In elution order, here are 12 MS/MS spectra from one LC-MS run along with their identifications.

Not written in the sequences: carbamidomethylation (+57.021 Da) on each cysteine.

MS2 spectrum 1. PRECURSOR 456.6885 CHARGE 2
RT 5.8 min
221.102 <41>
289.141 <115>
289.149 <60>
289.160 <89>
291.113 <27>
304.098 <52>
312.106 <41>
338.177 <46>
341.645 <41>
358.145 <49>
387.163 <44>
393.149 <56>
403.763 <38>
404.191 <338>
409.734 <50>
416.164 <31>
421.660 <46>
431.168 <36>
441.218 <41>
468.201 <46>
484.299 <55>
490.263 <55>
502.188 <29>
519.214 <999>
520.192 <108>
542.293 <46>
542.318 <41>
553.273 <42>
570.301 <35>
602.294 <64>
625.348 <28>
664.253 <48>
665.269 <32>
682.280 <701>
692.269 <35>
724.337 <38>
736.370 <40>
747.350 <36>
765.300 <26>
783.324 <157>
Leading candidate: ETYDDNR
Confidence: 99%
Runners-up: nothing close
Elemental formula: C36H53N11O17
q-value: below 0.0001
Protein match: TonB-dependent outer membrane receptor (CCNA_01034, A0A0H3C8G9)
Location: 663-669
Taxon: Caulobacter vibrioides
Fragment assignments: y4 = 519.214 | y5 = 682.280 | y3 = 404.191 | y6 = 783.324 | y2 = 289.160 | y3-NH3 = 387.163 | y5++ = 341.645 | y4-NH3 = 502.188

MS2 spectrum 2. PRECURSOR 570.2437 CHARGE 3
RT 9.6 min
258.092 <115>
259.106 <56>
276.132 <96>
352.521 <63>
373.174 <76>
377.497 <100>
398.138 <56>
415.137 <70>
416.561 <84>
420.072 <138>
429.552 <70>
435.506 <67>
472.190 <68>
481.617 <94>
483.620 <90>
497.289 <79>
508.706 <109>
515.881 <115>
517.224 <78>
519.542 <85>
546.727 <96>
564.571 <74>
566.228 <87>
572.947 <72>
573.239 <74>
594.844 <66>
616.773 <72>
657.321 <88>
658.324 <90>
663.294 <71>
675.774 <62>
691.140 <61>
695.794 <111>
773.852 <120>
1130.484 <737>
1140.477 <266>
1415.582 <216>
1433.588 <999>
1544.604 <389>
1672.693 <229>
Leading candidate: FQSDTPCESCHGKR
Confidence: 90%
Runners-up: nothing close
Elemental formula: C68H105N23O25S2
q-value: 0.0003
Protein match: UvrABC system protein A (uvrA, A0A0H3CB72)
Location: 408-421
Taxon: Caulobacter vibrioides
Fragment assignments: y12 = 1433.588 | y9 = 1130.484 | y13-NH3 = 1544.604 | y12-H2O = 1415.582 | internal PC = 258.092 | y8-NH3++ = 508.706 | b2 = 276.132 | y5 = 657.321 | y4 = 497.289 | y8++ = 517.224 | parent-NH3+++ = 564.571 | b2-NH3 = 259.106

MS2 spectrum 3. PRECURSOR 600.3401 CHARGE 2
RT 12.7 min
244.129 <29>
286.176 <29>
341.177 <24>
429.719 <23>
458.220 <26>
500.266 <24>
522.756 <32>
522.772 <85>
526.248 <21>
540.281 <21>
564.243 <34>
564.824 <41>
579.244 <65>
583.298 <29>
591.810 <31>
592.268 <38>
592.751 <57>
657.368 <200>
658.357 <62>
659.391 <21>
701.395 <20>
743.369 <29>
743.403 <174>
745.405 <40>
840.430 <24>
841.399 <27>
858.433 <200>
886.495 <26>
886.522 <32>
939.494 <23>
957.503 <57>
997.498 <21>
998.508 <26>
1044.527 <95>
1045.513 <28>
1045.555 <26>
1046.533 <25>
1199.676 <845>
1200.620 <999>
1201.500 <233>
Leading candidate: ALETKPVNATR
Confidence: 90%
Runners-up: nothing close
Elemental formula: C51H90N16O17
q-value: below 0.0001
Protein match: Transketolase (CCNA_03735, A0A0H3CFS6)
Location: 341-351
Taxon: Caulobacter vibrioides
Fragment assignments: parent = 1199.676 | y6 = 657.368 | y10++ = 564.824 | y8 = 886.522 | a3 = 286.176 | y9-NH3 = 998.508
Likely interfering peptide: GVSVDPNKAEGK (2+), giving b3 = 244.129 | y7 = 743.403 | y8 = 858.433 | y9 = 957.503 | b10 = 997.498 | y10 = 1044.527

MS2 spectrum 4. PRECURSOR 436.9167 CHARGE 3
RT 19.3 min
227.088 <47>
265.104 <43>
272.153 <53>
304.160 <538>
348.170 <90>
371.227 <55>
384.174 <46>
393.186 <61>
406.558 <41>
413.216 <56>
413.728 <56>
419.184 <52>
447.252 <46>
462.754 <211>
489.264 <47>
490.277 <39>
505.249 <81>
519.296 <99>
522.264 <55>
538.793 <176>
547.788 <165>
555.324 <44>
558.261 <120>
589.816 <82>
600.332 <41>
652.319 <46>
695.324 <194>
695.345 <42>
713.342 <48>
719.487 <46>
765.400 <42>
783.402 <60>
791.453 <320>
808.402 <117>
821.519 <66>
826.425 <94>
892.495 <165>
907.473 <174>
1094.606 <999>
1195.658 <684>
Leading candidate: LTGLVIHRDER
Confidence: 99%
Runners-up: nothing close
Elemental formula: C56H97N19O17
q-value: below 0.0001
Protein match: Exodeoxyribonuclease III (CCNA_02090, A0A0H3C856)
Location: 235-245
Taxon: Caulobacter vibrioides
Fragment assignments: y9 = 1094.606 | y10 = 1195.658 | y2 = 304.160 | y7++ = 462.754 | y5-NH3 = 695.324 | y9-H2O++ = 538.793 | y7-NH3 = 907.473 | y4-NH3 = 558.261 | y6-NH3 = 808.402 | y8++ = 519.296 | y5-NH3++ = 348.170 | y10-NH3++ = 589.816 | y6++ = 413.216 | internal TGLV = 371.227 | y3 = 419.184

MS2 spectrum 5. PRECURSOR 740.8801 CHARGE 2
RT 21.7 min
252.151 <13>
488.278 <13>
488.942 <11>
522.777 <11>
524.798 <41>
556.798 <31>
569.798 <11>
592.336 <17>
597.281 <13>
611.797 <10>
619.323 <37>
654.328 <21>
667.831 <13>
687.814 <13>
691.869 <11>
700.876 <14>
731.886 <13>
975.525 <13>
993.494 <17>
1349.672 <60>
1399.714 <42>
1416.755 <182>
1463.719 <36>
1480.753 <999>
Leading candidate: [Gln->pyro-Glu]-QKEHLNM[Oxidation]LNNLK
Confidence: 90%
Runners-up: nothing close
Elemental formula: C63H105N19O20S
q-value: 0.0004
Protein match: Sec translocon accessory complex subunit YajC (CCNA_02071, A0A0H3CB17)
Location: 35-46
Taxon: Caulobacter vibrioides
Fragment assignments: parent = 1480.753 | y9-CH4SO++ = 524.798 | b5 = 619.323 | y9++ = 556.798 | b8 = 993.494 | parent-H2O++ = 731.886 | b11++ = 667.831 | y4 = 488.278 | y8 = 975.525

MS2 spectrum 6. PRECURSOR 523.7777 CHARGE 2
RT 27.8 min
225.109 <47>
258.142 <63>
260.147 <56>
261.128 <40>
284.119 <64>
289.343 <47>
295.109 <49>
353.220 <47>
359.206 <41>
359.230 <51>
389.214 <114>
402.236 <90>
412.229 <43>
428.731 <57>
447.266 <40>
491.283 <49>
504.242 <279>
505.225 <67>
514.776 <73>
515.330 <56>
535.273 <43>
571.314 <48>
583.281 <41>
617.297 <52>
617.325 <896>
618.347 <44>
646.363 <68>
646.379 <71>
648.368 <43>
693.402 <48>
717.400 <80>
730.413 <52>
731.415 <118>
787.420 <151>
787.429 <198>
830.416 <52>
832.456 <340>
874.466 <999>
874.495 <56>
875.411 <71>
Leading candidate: TASGILDVDR
Confidence: 99%
Runners-up: nothing close
Elemental formula: C43H75N13O17
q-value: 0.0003
Protein match: TonB-dependent receptor (CCNA_00028, A0A0H3C5S7)
Location: 284-293
Taxon: Caulobacter vibrioides
Fragment assignments: y8 = 874.466 | y5 = 617.325 | y4 = 504.242 | y7 = 787.429 | y3 = 389.214 | parent-H2O++ = 514.776 | y8-H2O++ = 428.731 | y6 = 730.413

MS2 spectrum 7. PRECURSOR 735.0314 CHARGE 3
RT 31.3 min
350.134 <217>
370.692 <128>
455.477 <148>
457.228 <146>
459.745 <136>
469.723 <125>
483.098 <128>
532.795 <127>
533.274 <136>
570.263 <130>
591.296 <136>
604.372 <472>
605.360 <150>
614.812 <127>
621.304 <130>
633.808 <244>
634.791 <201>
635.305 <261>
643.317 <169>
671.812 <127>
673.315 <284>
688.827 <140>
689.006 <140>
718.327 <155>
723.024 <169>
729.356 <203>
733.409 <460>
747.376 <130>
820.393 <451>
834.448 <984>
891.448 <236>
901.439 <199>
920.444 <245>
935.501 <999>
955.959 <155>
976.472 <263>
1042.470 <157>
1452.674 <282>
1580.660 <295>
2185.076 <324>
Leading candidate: EKAGATDFVGYETTETTGVVK
Confidence: 90%
Runners-up: nothing close
Elemental formula: C96H151N23O36
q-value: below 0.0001
Protein match: Alanine--tRNA ligase (alaS, Q9A5C1)
Location: 450-470
Taxon: Caulobacter vibrioides
Fragment assignments: y9 = 935.501 | y8 = 834.448 | y6 = 604.372 | y7 = 733.409 | b8 = 820.393 | b7 = 673.315 | b14-H2O = 1452.674 | b10 = 976.472 | y12-H2O++ = 633.808 | internal GYE = 350.134 | parent-NH3+++ = 729.356 | b12++ = 634.791 | b9-H2O = 901.439 | y9-NH3++ = 459.745

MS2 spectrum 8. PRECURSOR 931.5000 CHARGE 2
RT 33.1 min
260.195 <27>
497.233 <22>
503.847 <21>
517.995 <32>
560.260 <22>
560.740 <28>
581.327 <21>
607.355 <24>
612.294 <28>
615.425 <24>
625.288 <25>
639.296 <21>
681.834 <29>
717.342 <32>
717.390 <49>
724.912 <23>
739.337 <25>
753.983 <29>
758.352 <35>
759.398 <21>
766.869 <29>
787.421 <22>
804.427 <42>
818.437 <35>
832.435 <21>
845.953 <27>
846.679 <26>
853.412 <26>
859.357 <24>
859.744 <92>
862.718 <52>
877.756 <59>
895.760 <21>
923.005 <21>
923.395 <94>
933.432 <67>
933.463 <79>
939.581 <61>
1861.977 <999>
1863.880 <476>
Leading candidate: VVDDYGHHPVEIAAVLK
Confidence: 90%
Runners-up: nothing close
Elemental formula: C85H132N22O25
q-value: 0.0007
Protein match: UDP-N-acetylmuramate--L-alanine ligase (murC, B8H086)
Location: 337-353
Taxon: Caulobacter vibrioides
Fragment assignments: parent = 1861.977 | b8 = 923.395 | y9 = 939.581 | y13++ = 717.390 | y2 = 260.195 | y11++ = 607.355 | b10++ = 560.260

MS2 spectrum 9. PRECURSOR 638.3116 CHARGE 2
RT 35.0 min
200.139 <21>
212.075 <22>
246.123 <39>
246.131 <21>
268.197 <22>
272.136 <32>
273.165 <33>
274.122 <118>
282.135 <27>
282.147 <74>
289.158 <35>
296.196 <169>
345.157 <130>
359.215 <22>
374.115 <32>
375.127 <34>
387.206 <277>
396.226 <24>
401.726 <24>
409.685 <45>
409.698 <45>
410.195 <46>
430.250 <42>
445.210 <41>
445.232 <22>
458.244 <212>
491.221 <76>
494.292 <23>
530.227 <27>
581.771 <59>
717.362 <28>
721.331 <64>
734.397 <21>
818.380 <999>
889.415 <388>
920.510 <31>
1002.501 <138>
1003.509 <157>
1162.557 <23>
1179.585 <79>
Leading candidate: LCLAPMVSDNR
Confidence: 99%
Runners-up: nothing close
Elemental formula: C52H90N16O17S2
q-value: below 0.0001
Protein match: Multifunctional fusion protein (ribA, A0A0H3C6U2)
Location: 66-76
Taxon: Caulobacter vibrioides
Fragment assignments: y7 = 818.380 | y8 = 889.415 | b3 = 387.206 | b4 = 458.244 | y9 iso1 = 1003.509 | y9 = 1002.501 | internal CLA = 345.157 | b2 = 274.122 | y4 = 491.221 | y6 = 721.331 | y10++ = 581.771 | y7++ iso1 = 410.195 | y7++ = 409.698 | a4 = 430.250 | y8++ = 445.210 | y2 = 289.158 | y2-NH3 = 272.136 | internal PMVSD = 530.227 | a3 = 359.215 | a2 = 246.131

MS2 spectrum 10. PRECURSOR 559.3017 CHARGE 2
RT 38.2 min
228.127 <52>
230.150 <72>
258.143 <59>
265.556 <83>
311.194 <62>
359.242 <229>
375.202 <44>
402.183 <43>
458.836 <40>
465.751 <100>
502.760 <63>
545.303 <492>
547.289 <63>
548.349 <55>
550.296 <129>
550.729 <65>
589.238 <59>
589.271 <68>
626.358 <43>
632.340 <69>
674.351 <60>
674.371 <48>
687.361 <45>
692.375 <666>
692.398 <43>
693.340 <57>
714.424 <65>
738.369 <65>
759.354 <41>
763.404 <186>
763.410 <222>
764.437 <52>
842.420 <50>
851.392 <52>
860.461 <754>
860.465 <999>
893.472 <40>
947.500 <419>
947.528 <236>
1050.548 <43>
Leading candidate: GLSPAFADLAR
Confidence: 99%
Runners-up: nothing close
Elemental formula: C50H80N14O15
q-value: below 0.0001
Protein match: Uncharacterized protein (CCNA_03102, A0A0H3CCD8)
Location: 80-90
Taxon: Caulobacter vibrioides
Fragment assignments: y8 = 860.461 | y6 = 692.375 | y5 = 545.303 | y9 = 947.500 | y3 = 359.242 | y7 = 763.410 | parent-H2O++ = 550.296 | a3 = 230.150 | b3 = 258.143 | y6-H2O = 674.371 | b8 = 759.354

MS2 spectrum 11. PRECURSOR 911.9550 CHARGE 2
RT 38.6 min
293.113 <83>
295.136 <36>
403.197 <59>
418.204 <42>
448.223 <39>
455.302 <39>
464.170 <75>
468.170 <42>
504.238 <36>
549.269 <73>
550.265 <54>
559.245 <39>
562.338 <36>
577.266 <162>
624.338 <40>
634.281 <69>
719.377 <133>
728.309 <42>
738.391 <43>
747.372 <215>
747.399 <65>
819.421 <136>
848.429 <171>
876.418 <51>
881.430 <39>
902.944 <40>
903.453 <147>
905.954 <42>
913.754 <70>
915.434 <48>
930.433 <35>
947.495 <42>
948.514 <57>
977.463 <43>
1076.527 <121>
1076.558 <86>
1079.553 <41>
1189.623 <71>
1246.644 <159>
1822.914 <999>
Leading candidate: GEYGGLGLEVTSEEGVVK
Confidence: 90%
Runners-up: nothing close
Elemental formula: C79H127N19O30
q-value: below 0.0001
Protein match: Carboxy-terminal processing protease (CCNA_03548, A0A0H3CF90)
Location: 96-113
Taxon: Caulobacter vibrioides
Fragment assignments: parent = 1822.914 | b8 = 747.372 | y8 = 848.429 | b6 = 577.266 | y12 = 1246.644 | parent-NH3++ = 903.453 | a8 = 719.377 | b11 = 1076.527 | y10 = 1076.558 | b5 = 464.170 | a6 = 549.269 | y11 = 1189.623 | b7 = 634.281 | y7 = 747.399 | b9 = 876.418 | y9 = 947.495 | parent-H2O++ = 902.944 | b6-H2O = 559.245

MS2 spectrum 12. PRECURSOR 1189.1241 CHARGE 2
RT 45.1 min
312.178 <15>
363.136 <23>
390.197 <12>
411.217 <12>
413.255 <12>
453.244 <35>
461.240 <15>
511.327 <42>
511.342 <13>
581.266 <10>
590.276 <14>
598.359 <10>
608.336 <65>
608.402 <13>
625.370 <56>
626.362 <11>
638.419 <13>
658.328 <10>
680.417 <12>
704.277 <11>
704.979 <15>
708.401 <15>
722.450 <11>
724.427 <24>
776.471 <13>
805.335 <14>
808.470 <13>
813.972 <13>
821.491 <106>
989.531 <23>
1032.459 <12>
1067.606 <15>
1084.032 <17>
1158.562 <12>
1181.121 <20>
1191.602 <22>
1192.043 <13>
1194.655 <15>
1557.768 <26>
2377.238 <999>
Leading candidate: VLGVAANPVPFEPQPALSEAEGGK
Confidence: 90%
Runners-up: nothing close
Elemental formula: C107H169N27O34
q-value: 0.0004
Protein match: beta-N-acetylhexosaminidase (CCNA_00456, A0A0H3C3S4)
Location: 516-539
Taxon: Caulobacter vibrioides
Fragment assignments: parent = 2377.238 | b9 = 821.491 | b7-NH3 = 608.336 | b7 = 625.370 | b6 = 511.327 | b12 = 1194.655 | y5 = 461.240 | y6 = 590.276 | y4 = 390.197

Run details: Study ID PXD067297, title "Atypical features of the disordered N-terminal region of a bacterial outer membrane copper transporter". Derived from Caulobacter vibrioides NA1000. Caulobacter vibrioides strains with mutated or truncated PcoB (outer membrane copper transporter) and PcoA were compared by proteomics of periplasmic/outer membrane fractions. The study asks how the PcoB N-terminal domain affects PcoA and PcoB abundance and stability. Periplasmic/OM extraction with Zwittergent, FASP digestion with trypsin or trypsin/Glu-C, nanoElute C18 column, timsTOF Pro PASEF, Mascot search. Sample conditions: strain: NA1000; medium: PYE. The peptides result from digestion with trypsin. MS instrument: timsTOF Pro.